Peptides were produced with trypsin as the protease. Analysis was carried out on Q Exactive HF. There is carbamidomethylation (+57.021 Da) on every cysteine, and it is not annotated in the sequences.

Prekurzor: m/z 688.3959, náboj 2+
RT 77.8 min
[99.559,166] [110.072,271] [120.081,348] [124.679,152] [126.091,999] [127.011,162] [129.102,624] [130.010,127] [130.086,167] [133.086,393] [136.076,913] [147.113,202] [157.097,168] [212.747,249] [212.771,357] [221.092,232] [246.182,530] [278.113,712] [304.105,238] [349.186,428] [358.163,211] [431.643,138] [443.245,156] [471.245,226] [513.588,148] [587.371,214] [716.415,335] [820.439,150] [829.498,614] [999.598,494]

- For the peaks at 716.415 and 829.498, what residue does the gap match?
  Difference 113.083, in line with leucine or isoleucine (L/I) (residue mass 113.084).

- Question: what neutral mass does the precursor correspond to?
  In daltons, 1374.777, from (m/z − 1.00728) × 2.

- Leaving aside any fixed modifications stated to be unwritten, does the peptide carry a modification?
  Yes, this peptide has acetylation on K5.

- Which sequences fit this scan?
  {"YGGVK[Acetyl]LEDLIVK": "near certain"}

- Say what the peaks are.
  imm. K(ac)-NH3 (126.091) | y(1)-H2O (129.102) | y(1)-NH3 (130.086) | imm. Y (136.076) | y(1) (147.113) | int. GV (157.097) | b(2) (221.092) | y(2) (246.182) | b(3) (278.113) | int. LEDL (471.245) | y(5) (587.371) | y(6) (716.415) | y(7) (829.498) | y(8) (999.598)